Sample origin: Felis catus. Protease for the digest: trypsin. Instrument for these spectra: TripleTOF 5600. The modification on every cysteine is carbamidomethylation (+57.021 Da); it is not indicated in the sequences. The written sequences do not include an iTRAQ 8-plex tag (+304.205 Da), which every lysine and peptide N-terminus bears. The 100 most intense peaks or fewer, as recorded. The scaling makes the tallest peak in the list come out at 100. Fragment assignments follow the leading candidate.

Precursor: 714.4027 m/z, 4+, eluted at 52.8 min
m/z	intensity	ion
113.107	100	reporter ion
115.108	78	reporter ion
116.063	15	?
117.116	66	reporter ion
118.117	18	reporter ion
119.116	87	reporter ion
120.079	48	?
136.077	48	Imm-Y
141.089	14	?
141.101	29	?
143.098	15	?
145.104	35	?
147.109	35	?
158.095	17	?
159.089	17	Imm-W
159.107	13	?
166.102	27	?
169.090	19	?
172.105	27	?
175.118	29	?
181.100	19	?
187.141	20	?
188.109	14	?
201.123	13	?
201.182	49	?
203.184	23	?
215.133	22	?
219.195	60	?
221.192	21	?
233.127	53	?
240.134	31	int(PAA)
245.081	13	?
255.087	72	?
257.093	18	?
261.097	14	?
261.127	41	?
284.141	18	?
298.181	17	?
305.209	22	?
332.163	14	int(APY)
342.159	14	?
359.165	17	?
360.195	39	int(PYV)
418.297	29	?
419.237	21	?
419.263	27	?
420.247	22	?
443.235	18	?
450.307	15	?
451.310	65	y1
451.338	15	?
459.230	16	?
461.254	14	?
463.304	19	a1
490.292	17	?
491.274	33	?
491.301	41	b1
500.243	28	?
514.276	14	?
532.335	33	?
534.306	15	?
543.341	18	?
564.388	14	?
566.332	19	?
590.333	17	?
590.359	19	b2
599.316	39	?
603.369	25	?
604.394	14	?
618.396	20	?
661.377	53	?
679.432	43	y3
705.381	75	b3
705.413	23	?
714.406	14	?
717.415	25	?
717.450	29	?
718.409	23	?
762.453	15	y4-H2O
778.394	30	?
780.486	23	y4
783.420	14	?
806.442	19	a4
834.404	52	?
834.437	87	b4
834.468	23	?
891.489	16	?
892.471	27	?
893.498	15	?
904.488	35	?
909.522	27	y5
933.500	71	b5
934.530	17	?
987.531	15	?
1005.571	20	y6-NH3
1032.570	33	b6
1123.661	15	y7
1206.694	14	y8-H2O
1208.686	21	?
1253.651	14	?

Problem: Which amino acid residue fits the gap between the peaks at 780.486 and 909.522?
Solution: The residue matching the gap of 129.036 is glutamate (E), residue mass 129.043.

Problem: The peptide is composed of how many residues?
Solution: Peptide length = 20 residues.

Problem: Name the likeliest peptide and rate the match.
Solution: WVDEVVPAAPYVTTLETLDK
Probability correct: 99%

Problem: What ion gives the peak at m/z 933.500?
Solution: m/z 933.500 is labelled b5, which refers to the first 5 residues (WVDEV), charge 1+.

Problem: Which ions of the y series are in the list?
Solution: y1, y3, y4, y5 and y7.